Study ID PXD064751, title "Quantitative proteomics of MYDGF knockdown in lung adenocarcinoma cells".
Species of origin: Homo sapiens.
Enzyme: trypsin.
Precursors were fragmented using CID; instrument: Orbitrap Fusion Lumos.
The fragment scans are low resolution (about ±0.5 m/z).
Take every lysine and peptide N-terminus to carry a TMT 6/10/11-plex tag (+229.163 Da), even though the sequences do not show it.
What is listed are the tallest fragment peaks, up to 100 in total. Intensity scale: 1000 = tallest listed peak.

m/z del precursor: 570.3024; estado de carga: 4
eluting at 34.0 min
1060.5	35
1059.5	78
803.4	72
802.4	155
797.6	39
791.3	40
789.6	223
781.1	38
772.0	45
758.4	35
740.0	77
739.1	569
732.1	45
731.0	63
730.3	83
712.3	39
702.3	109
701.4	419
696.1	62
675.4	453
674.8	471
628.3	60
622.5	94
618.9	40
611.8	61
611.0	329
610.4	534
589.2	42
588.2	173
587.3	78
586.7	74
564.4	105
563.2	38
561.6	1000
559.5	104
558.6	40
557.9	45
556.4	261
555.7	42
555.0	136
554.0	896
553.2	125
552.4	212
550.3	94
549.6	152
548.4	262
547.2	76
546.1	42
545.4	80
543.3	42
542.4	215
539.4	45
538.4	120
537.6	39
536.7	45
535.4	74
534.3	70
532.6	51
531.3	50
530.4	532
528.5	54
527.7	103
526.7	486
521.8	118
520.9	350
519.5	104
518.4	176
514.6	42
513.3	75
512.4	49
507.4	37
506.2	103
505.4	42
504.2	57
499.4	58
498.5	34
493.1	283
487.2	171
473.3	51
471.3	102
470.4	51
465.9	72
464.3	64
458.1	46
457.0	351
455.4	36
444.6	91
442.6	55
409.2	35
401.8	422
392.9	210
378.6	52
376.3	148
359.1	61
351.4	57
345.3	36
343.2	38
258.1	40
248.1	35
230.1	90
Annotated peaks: 554.0 (y7^2+), 739.1 (y10^2+), 610.4 (y8^2+), 530.4 (b7^2+), 526.7 (y11^3+), 674.8 (y9^2+), 701.4 (b4), 493.1 (y10^3+), 789.6 (y11^2+), 518.4 (y6^2+), 588.2 (b3), 802.4 (b5), 376.3 (y1), 702.3 (b4 13C), 564.4 (y12^3+), 622.5 (y3 or b9^2+), 1059.5 (b7), 803.4 (b5 13C), 473.3 (b2), 589.2 (b3 13C), 345.3 (b1), 1060.5 (b7 13C)
What it could be:
1. DQDLTQEIAM(ox)EHFVK 0.99
Mods: oxidation on M10
Monoisotopic mass: 2277.1717 Da
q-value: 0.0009
From protein: A-kinase anchor protein 8-like (AKAP8L, Q9ULX6)
Precursor neutral mass: 2277.180 Da
Stretches of unproven order: M10-V14